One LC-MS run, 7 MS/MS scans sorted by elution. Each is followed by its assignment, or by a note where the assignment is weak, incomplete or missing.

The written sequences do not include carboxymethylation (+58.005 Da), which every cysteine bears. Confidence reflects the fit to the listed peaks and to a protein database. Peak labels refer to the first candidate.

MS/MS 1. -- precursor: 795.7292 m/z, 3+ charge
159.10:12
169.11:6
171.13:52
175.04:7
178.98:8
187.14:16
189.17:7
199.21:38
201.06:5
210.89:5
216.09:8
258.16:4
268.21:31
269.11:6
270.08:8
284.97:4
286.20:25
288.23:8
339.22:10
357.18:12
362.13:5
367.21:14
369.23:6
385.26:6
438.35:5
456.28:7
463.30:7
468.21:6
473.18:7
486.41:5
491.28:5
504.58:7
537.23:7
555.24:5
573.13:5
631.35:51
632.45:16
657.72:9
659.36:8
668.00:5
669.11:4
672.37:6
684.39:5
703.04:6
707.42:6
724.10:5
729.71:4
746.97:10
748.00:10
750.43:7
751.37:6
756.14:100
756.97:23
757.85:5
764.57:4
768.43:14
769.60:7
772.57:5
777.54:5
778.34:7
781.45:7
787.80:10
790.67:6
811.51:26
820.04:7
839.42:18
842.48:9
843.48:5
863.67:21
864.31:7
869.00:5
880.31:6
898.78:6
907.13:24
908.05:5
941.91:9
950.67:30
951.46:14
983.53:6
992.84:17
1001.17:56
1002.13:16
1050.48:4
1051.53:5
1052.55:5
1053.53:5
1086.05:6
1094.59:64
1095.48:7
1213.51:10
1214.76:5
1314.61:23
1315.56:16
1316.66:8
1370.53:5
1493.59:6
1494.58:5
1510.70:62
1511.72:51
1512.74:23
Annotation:
* 362.13 = y3
* 463.30 = y4
* 631.35 = y6
* 768.43 = y7
* 839.42 = y8
* 1052.55 = y10
* 1213.51 = y11
* 1314.61 = y12
* 657.72 = y12++
* 707.42 = y13++
* 1510.70 = y14
* 756.14 = y14++
* 820.04 = y15++
* 863.67 = y16++
* 907.13 = y17++
* 950.67 = y18++
* 1001.17 = y19++
* 1050.48 = y20++
* 199.21 = b2
* 286.20 = b3
* 385.26 = b4
* 486.41 = b5
* 750.43 = y7-H2O
* 746.97 = y14-H2O++
* 367.21 = b4-H2O
* 171.13 = a2
* 258.16 = a3
* 357.18 = a4
* 941.91 = y18-NH3++ or y18-H2O++
* 632.45 = y6 13C
* 769.60 = y7 13C
* 1315.56 = y12 13C
* 1511.72 = y14 13C
Hits: {"VVSVTSSSQPVTCNVAHPATNTK": 0.99}
Calculated mass: 2384.1642 Da | Observed mass: 2384.166 Da | Termini: one end was not made by the enzyme

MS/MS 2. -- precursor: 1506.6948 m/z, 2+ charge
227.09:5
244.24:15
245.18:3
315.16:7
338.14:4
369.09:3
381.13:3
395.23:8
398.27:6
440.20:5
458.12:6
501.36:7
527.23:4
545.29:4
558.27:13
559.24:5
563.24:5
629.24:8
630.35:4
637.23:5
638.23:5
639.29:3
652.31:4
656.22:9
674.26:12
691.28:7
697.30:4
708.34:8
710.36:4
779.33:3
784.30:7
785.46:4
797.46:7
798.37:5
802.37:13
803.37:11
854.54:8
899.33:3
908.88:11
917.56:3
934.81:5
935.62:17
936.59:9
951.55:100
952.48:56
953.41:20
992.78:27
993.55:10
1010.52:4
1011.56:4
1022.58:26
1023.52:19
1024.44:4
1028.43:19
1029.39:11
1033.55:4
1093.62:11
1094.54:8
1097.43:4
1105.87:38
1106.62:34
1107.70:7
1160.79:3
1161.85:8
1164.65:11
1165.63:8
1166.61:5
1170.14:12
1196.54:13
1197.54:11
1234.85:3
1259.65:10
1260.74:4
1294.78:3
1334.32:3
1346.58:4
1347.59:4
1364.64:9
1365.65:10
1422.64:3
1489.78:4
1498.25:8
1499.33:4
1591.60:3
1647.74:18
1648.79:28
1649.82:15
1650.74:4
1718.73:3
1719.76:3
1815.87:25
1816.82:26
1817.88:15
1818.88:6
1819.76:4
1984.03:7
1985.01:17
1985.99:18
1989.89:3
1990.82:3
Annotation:
* 244.24 = y2
* 315.16 = y3
* 501.36 = y5
* 558.27 = y6
* 629.24 = y7
* 797.46 = y9
* 854.54 = y10
* 951.55 = y11
* 1022.58 = y12
* 1093.62 = y13
* 1164.65 = y14
* 1422.64 = y16
* 1648.79 = y18
* 908.88 = y20++
* 1985.01 = y22
* 1105.87 = y24++
* 1170.14 = y25++
* 1234.85 = y26++
* 545.29 = b6
* 674.26 = b7
* 802.37 = b8
* 899.33 = b9
* 1028.43 = b10
* 1196.54 = b12
* 1364.64 = b14
* 227.09 = y2-NH3
* 935.62 = y21-H2O++
* 398.27 = b5-H2O
* 527.23 = b6-H2O
* 656.22 = b7-H2O
* 784.30 = b8-H2O
* 1010.52 = b10-H2O
* 1011.56 = b10-NH3
* 1346.58 = b14-H2O
* 1347.59 = b14-NH3
* 1097.43 = a11
* 559.24 = y6 13C
* 630.35 = y7 13C
* 952.48 = y11 13C
* 1023.52 = y12 13C
* 1029.39 = b10 13C
* 1094.54 = y13 13C
* 1165.63 = y14 13C
* 1197.54 = b12 13C
* 1365.65 = b14 13C
* 1649.82 = y18 13C
* 1985.99 = y22 13C
Hits: {"SEGAAEEQPEPAPAPEQ[+0.9840]EAAAPGPAAGGEAPK": 0.35, "other": 0.65}
Observed mass: 3011.375 Da

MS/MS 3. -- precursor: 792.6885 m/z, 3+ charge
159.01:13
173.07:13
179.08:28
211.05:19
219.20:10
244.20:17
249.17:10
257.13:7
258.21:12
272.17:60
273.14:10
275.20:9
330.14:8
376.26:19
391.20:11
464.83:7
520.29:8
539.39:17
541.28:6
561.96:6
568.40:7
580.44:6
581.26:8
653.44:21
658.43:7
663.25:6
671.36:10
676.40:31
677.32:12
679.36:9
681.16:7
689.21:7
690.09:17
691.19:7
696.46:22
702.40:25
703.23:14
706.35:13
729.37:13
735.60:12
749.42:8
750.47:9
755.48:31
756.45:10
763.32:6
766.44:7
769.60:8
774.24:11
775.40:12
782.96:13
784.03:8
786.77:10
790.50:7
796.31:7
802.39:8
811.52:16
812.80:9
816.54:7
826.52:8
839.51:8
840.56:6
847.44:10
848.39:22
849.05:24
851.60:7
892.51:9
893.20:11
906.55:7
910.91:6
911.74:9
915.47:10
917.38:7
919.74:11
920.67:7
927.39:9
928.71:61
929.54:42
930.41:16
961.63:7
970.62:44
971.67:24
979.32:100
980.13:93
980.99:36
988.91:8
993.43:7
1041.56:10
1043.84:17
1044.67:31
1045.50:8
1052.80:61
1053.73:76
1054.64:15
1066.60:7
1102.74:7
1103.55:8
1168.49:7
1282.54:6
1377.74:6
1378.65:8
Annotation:
* 275.20 = y2
* 376.26 = y3
* 539.39 = y4
* 676.40 = y5
* 464.83 = y7++
* 1041.56 = y8
* 1378.65 = y11
* 690.09 = y11++
* 755.48 = y12++
* 848.39 = y14++
* 979.32 = y16++
* 1052.80 = y17++
* 702.40 = y17+++
* 1102.74 = y18++
* 735.60 = y18+++
* 173.07 = b2
* 272.17 = b3
* 520.29 = b5
* 568.40 = b10++
* 257.13 = y2-H2O
* 258.21 = y2-NH3
* 658.43 = y5-H2O
* 970.62 = y16-H2O++
* 663.25 = b6-H2O
* 244.20 = a3
* 391.20 = a4
* 928.71 = y15++ or y7
* 786.77 = precursor-H2O+++
* 677.32 = y5 13C
Hits: {"GDVFTCSVMHEALHN[+0.9840]HYTQK": 0.90}
Calculated mass: 2375.0311 Da | Observed mass: 2375.044 Da

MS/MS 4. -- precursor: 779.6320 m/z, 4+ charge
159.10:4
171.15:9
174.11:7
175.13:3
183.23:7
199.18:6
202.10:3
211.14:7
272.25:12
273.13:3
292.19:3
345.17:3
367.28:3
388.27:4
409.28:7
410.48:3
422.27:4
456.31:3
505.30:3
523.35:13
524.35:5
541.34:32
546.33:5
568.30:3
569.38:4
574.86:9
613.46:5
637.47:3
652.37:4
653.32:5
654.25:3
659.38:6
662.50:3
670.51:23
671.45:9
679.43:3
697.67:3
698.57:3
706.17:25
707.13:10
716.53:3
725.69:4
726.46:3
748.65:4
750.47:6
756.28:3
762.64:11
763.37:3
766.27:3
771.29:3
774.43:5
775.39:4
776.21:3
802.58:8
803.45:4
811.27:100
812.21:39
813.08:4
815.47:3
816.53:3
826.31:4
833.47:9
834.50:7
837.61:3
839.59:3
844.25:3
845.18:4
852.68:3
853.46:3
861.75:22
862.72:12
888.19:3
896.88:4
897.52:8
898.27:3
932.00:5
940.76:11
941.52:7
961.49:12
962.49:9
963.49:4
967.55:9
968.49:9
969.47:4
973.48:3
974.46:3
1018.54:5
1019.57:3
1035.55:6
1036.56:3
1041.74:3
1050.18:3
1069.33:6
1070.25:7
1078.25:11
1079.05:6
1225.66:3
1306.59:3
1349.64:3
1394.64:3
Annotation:
* 272.25 = y2
* 409.28 = y3
* 546.33 = y4
* 659.38 = y5
* 774.43 = y6
* 968.49 = y8
* 1225.66 = y11
* 706.17 = y13++
* 762.64 = y14++
* 811.27 = y15++
* 861.75 = y16++
* 574.86 = y16+++
* 940.76 = y18++
* 1078.25 = y20++
* 199.18 = b2
* 367.28 = b4
* 523.35 = b6
* 833.47 = b8
* 961.49 = b9
* 1018.54 = b10
* 1394.64 = b13
* 974.46 = b19++
* 505.30 = b6-H2O
* 652.37 = b7-H2O
* 815.47 = b8-H2O
* 1306.59 = b12-NH3
* 171.15 = a2
* 541.34 = y9++ or y15+++
* 670.51 = y12++ or b7
* 524.35 = b6 13C
* 969.47 = y8 13C
* 1019.57 = b10 13C
Hits: {"TPPAGVFYQGW[+31.9898]SATPIANGSLGHDIHHPR": 0.90}
Calculated mass: 3114.5060 Da | Observed mass: 3114.499 Da

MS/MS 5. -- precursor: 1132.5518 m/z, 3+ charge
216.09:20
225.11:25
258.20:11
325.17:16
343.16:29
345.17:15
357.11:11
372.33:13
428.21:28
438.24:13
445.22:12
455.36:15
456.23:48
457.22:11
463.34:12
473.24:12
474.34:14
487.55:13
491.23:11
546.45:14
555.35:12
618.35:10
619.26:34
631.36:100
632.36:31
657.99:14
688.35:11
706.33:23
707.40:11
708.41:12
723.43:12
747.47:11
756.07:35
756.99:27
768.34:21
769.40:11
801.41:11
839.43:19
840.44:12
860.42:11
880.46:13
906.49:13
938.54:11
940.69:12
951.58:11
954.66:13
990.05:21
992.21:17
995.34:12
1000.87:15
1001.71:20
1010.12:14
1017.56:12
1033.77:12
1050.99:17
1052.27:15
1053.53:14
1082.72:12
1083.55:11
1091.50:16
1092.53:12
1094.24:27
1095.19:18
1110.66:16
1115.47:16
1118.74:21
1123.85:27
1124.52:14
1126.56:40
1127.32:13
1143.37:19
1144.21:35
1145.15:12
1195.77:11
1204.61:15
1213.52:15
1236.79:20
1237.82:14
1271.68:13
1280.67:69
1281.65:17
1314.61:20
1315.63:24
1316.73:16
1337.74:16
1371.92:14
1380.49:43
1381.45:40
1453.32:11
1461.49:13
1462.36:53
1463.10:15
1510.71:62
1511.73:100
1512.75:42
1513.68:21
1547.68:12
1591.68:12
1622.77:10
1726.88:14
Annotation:
* 463.34 = y4
* 631.36 = y6
* 768.34 = y7
* 839.43 = y8
* 938.54 = y9
* 1213.52 = y11
* 1314.61 = y12
* 657.99 = y12++
* 1510.71 = y14
* 756.07 = y14++
* 1726.88 = y16
* 1001.71 = y19++
* 1050.99 = y20++
* 1144.21 = y22++
* 1280.67 = y25++
* 1380.49 = y27++
* 1462.36 = y28++
* 1547.68 = y30++
* 216.09 = b2
* 473.24 = b5
* 723.43 = b7
* 992.21 = b20++
* 345.17 = y3-NH3
* 1622.77 = y15-NH3
* 343.16 = b4-NH3
* 456.23 = b5-NH3
* 618.35 = b6-H2O
* 619.26 = b6-NH3
* 706.33 = b7-NH3
* 906.49 = b9-NH3
* 1091.50 = b11-H2O
* 445.22 = y4-H2O or a5
* 1126.56 = precursor-H2O+++
* 457.22 = b5-NH3 13C
* 632.36 = y6 13C
* 707.40 = b7-NH3 13C
* 769.40 = y7 13C
* 840.44 = y8 13C
* 1092.53 = b11-H2O 13C
Hits: {"QSSGLYSLSSVVSVTSSSQ[+0.9840]PVTCNVAHPATNTK": 0.70, "QSSGLYSLSSVVSVTSSSQPVTCN[+0.9840]VAHPATNTK": 0.20}
Observed mass: 3394.634 Da

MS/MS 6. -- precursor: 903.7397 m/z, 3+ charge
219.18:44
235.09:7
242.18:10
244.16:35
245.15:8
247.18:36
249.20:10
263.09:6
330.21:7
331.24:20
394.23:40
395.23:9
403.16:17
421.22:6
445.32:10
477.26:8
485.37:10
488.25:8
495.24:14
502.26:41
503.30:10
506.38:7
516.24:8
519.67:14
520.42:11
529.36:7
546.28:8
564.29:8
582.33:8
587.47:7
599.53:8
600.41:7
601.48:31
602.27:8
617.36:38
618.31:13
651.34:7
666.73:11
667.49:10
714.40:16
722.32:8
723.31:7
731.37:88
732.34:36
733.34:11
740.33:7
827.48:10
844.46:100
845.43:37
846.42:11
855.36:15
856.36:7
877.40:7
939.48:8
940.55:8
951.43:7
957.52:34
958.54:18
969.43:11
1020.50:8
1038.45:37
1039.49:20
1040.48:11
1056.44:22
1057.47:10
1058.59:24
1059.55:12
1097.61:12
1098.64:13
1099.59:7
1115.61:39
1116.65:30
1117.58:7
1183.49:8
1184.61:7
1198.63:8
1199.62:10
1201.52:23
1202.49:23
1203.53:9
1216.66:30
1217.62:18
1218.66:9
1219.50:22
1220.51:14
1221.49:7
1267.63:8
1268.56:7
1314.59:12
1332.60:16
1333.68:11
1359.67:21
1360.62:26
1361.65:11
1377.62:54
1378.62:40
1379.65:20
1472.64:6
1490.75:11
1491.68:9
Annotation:
* 244.16 = y2
* 331.24 = y3
* 445.32 = y4
* 502.26 = y5
* 617.36 = y6
* 731.37 = y7
* 844.46 = y8
* 957.52 = y9
* 1058.59 = y10
* 1115.61 = y11
* 1216.66 = y12
* 1377.62 = y13
* 1490.75 = y14
* 247.18 = b2
* 394.23 = b3
* 495.24 = b4
* 582.33 = b5
* 740.33 = b7
* 855.36 = b8
* 969.43 = b10
* 1056.44 = b11
* 1219.50 = b12
* 1332.60 = b13
* 666.73 = b13++
* 939.48 = y9-H2O
* 1097.61 = y11-H2O
* 1198.63 = y12-H2O
* 1199.62 = y12-NH3
* 1359.67 = y13-H2O
* 1360.62 = y13-NH3
* 477.26 = b4-H2O
* 564.29 = b5-H2O
* 651.34 = b6-H2O
* 722.32 = b7-H2O
* 951.43 = b10-H2O
* 1201.52 = b12-H2O
* 1314.59 = b13-H2O
* 219.18 = a2
* 485.37 = b10++ or y5-NH3
* 827.48 = y15++ or y8-NH3
* 1038.45 = b11-H2O or b20-H2O++
* 395.23 = b3 13C
* 503.30 = y5 13C
* 618.31 = y6 13C
* 732.34 = y7 13C
* 845.43 = y8 13C
* 856.36 = b8 13C
* 958.54 = y9 13C
* 1057.47 = b11 13C
* 1059.55 = y10 13C
* 1116.65 = y11 13C
* 1217.62 = y12 13C
* 1220.51 = b12 13C
* 1333.68 = b13 13C
* 1361.65 = y13-NH3 13C
* 1378.62 = y13 13C
* 1491.68 = y14 13C
Hits: {"M[+15.9949]VFTSSADGGSYICTGTLLNN[+0.9840]GNSPK": 0.98}
Calculated mass: 2708.1946 Da | Observed mass: 2708.197 Da

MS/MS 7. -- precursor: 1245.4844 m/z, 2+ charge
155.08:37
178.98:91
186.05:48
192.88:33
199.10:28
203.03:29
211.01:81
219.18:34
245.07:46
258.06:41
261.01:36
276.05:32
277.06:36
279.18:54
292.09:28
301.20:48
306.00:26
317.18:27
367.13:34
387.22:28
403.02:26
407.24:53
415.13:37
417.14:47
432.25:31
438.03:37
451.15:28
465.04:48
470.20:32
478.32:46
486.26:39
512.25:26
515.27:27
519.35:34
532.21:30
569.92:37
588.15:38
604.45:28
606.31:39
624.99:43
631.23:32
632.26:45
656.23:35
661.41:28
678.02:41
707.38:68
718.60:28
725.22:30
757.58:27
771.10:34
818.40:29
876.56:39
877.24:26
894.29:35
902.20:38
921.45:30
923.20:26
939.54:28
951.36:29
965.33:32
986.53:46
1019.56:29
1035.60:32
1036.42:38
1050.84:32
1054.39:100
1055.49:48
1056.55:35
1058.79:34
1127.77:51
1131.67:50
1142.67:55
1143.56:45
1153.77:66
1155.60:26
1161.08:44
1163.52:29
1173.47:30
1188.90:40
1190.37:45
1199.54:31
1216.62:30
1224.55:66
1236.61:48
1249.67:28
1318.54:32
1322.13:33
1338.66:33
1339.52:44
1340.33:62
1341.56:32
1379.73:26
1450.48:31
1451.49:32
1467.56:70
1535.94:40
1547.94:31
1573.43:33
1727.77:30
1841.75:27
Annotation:
* 276.05 = y2
* 407.24 = y3
* 478.32 = y4
* 606.31 = y5
* 707.38 = y6
* 939.54 = y8
* 1054.39 = y9
* 1224.55 = y11
* 1339.52 = y12
* 1467.56 = y13
* 1841.75 = y16
* 186.05 = b2
* 301.20 = b3
* 432.25 = b4
* 519.35 = b5
* 894.29 = b8
* 661.41 = y12-H2O++
* 415.13 = b4-NH3
* 631.23 = b6-NH3
* 877.24 = b8-NH3
* 921.45 = y8-H2O or y16++
* 1055.49 = y9 13C
Hits: {"NADMSEDMQQDAVDCATQAMEK as its M+1 isotope": 0.99}
Calculated mass: 2487.9498 Da | Taxon: Mus musculus | Observed mass: 2488.954 Da (M+1 peak)

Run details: Proteolytic enzyme: trypsin. The spectra come from Orbitrap Fusion Lumos, and fragmentation was by HCD. Fragments were measured at unit resolution, so match them within 0.5 m/z.